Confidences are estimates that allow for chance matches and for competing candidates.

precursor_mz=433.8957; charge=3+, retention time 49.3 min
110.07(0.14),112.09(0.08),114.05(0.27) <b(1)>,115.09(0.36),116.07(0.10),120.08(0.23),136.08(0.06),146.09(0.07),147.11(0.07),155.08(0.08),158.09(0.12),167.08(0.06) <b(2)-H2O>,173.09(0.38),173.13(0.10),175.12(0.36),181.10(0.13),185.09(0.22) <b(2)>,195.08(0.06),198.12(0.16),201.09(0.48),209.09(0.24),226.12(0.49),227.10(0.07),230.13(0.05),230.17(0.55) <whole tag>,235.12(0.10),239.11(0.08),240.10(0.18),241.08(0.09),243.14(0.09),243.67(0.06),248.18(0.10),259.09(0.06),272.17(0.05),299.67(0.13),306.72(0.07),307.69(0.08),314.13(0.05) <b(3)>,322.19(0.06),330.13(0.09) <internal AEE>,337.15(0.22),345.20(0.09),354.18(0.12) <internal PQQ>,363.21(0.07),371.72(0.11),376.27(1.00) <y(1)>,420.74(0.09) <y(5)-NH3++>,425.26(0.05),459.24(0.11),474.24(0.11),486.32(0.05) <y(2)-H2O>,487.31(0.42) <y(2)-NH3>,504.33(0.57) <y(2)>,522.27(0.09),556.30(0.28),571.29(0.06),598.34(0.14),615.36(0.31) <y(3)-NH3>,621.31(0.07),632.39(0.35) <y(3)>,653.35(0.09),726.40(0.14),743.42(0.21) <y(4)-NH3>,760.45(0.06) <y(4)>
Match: [Acetyl]-AAEEPQQQK[TMT6plex]
Confidence in the match: confident
Elemental formula: C52[13C]4H91N14[15N]O20 | Intensity explained: 40% | Bonds covered: 7 of 8 | Measured neutral mass: 1298.665 Da | Stretches of unproven order: E4-P5

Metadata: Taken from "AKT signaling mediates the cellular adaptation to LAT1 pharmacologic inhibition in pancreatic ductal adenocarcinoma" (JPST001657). The sample comes from Homo sapiens. Sample details: strain: MIA PaCa-2; material: cells. Proteolysis was carried out with trypsin. Tandem mass spectra were obtained on Q Exactive.